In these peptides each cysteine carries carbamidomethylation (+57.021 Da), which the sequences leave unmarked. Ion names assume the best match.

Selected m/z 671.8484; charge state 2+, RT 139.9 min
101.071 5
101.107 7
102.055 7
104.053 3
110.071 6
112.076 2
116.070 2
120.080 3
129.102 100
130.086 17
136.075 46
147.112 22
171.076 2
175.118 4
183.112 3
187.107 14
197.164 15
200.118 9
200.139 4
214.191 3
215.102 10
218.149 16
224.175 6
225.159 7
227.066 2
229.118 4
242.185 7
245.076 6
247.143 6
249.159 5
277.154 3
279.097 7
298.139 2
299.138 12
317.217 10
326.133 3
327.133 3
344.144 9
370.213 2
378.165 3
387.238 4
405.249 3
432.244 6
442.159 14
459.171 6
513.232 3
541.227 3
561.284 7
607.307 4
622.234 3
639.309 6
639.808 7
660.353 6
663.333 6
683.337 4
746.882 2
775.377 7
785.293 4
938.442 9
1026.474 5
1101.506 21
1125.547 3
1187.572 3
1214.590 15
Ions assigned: 147.112 [y1] | 218.149 [y2] | 317.217 [y3] | 432.244 [y4] | 561.284 [y5] | 660.353 [y6] | 775.377 [y7] | 938.442 [y8] | 1101.506 [y9] | 1214.590 [y10] | 242.185 [b2] | 405.249 [b3] | 683.337 [b5] | 1026.474 [b8] | 1125.547 [b9] | 129.102 [y1-H2O] | 130.086 [y1-NH3] | 200.139 [y2-H2O] | 224.175 [b2-H2O] | 225.159 [b2-NH3] | 387.238 [b3-H2O] | 101.107 [a1] | 214.191 [a2] | 663.333 [precursor-NH3 2+] | 187.107 [internal DV-CO] | 215.102 [internal DV] | 227.066 [internal ED-H2O] | 229.118 [internal VE] | 245.076 [internal ED] | 249.159 [internal LY-CO] | 277.154 [internal LY] | 279.097 [internal YD] | 299.138 [internal YY-CO] | 326.133 [internal DVE-H2O] | 327.133 [internal YY] | 344.144 [internal DVE] | 378.165 [internal YDV] | 442.159 [internal YYD] | 459.171 [internal DVED] | 541.227 [internal YYDV] | 102.055 [immonium E] | 136.075 [immonium Y]
Suggested sequence: KLYYDVEDVAK, confident, 99%
Formula: C62H95N13O20; Calculated monoisotopic mass: 1341.6816 Da; Precursor mass error: +0.5 ppm; Matched intensity: 82%; Cleavages seen: 10 of 10; Source protein: Dihydrolipoamide acetyltransferase component of pyruvate dehydrogenase complex (bma-dbt-1, A0A158Q1K0); Position in protein: 84-94; Neutral mass: 1341.682 Da; Order not fixed by the main ion series: none

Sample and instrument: Sampled organism(s): Brugia malayi. Conditions of this sample: material: whole worms; time: adult male; treatment: PNGase F deglycosylation in 18O water; extract: total tryptic peptides (no enrichment). The sample was digested using trypsin. Spectrometer: Q Exactive.